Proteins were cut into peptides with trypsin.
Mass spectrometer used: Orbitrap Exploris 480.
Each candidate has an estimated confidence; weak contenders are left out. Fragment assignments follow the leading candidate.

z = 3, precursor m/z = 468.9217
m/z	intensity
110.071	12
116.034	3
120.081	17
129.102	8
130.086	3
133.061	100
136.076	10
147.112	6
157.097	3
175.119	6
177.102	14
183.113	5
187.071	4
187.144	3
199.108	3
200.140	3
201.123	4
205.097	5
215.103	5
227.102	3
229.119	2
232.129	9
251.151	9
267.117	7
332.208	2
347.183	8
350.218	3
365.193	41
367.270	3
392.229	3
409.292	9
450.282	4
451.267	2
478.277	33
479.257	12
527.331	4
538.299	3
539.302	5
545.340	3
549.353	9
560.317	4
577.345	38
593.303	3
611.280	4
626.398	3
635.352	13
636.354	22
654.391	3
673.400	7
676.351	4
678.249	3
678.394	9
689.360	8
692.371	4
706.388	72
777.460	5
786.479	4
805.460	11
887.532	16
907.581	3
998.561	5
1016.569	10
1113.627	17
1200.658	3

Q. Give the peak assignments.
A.
| m/z | ion |
|---|---|
| 175.12 | y1 +R |
| 545.34 | y4 +EIK |
| 673.40 | y5 +Q |
| 786.48 | y6 +L |
| 887.53 | y7 +T |
| 1016.57 | y8 +E |
| 1113.63 | y9 +P |
| 1200.66 | y10 +S |
| 205.10 | b2 +GF |
| 200.14 | y3-17(2+) |
| 527.33 | y4-18 |
| 998.56 | y8-18 |
| 177.10 | a2 |
| 120.08 | imm. F |

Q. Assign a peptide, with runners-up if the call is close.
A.
  GFSPETLQEIKR 99%

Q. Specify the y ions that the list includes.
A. y1, y4, y5, y6, y7, y8, y9 and y10.

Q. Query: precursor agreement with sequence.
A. The calculated m/z is 468.9209, so the error is +1.7 ppm.

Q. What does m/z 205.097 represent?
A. The m/z 205.097 peak is b2, meaning the first 2 residues (GF), charge 1+.